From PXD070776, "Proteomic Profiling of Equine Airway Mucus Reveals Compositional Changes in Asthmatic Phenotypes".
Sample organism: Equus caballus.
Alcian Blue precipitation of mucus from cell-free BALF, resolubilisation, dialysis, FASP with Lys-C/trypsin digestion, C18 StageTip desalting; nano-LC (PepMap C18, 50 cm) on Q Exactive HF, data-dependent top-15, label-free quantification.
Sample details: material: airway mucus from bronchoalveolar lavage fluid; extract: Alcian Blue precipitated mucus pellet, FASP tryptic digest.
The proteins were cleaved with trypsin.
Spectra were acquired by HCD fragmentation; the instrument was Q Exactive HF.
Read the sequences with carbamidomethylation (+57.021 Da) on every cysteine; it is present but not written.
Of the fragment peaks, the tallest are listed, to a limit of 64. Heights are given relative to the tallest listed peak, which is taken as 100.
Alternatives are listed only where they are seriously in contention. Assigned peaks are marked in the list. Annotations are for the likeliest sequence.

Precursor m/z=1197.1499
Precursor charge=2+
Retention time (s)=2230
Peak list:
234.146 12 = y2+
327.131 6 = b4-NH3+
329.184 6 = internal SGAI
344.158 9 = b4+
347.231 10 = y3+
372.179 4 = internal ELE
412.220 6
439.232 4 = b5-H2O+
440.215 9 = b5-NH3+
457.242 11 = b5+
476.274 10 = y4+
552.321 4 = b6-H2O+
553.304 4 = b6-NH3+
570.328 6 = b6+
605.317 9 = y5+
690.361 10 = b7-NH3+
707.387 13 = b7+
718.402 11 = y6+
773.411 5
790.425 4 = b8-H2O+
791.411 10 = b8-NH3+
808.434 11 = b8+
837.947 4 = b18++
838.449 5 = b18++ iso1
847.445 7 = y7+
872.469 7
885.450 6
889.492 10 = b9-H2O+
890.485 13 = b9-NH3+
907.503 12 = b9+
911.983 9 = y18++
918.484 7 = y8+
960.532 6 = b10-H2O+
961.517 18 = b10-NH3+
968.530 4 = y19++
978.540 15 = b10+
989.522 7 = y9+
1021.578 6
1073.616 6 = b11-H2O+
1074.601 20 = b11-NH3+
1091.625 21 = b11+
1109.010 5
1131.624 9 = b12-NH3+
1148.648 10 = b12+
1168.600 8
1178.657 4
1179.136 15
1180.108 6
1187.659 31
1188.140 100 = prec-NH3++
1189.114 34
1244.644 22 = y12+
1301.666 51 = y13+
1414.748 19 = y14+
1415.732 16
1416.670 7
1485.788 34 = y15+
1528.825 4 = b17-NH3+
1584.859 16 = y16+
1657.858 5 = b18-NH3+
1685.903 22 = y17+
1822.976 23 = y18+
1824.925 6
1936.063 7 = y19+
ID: QSGAIIHTVALGPSAAAELEELSK picked at isotope +1 - high, 99%
PTMs: none | Formula: C104H174N28O36 | Calculated mass: 2391.2646 Da | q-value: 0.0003 | Observed mass: 2392.285 Da (M+1 peak) | Residues the ladder does not order: Q1-A4, P13-A15, S23-K24